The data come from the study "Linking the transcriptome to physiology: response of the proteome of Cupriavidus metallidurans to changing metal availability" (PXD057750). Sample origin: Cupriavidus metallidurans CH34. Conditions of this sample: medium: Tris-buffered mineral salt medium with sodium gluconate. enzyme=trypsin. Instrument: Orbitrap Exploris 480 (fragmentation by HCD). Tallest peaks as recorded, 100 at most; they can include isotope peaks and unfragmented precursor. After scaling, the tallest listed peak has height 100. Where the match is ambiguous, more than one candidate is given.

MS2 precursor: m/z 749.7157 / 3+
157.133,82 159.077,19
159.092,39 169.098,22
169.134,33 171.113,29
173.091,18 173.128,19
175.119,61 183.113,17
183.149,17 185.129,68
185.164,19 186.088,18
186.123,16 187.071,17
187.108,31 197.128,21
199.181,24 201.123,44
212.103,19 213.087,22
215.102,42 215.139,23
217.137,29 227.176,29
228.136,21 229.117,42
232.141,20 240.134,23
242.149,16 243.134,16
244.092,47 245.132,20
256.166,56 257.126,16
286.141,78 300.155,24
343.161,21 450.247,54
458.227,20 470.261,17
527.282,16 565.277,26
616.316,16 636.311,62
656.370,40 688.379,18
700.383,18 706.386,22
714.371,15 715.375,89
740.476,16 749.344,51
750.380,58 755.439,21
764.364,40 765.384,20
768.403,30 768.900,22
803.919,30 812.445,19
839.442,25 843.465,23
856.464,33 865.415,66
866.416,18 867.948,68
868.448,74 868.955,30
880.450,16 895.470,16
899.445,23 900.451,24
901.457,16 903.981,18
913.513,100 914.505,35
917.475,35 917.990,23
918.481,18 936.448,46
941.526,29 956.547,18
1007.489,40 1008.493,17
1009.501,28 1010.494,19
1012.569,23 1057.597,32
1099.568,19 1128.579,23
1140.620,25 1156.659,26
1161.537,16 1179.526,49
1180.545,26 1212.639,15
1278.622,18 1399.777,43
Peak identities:
175.119: y1 +R
232.141: y2 +G
450.247: y4 +FA
565.277: y5 +D
636.311: y6 +A
764.364: y7 +Q
865.415: y8 +T
936.448: y9 +A
1007.489: y10 +A
1179.526: y12 +GD
1278.622: y13 +V
215.102: b2 +VD
286.141: b3 +A
470.261: b5 +LA
527.282: b6 +G
1161.537: y12-H2O
880.450: y18-H2O++
187.108: a2
242.149: internal-LAG
244.092: internal-GDA
256.166: internal-ALA
300.155: internal-DAL
343.161: internal-VGDA
866.416: y8 iso1
1008.493: y10 iso1
Peptide matches:
* VDALAGTLDLVGDAATQADFAGR (99%)
Modifications: none | Molecular formula: C96H155N27O35 | Monoisotopic mass: 2246.1179 Da | Error: +3.3 ppm | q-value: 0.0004 | Protein match: Phosphogluconate dehydratase (edd, Q1LPJ5) | Precursor neutral mass: 2246.125 Da | Order not fixed by the main ion series: V1-D2, L4-A5, T7-L10, G12-D13, F20-A21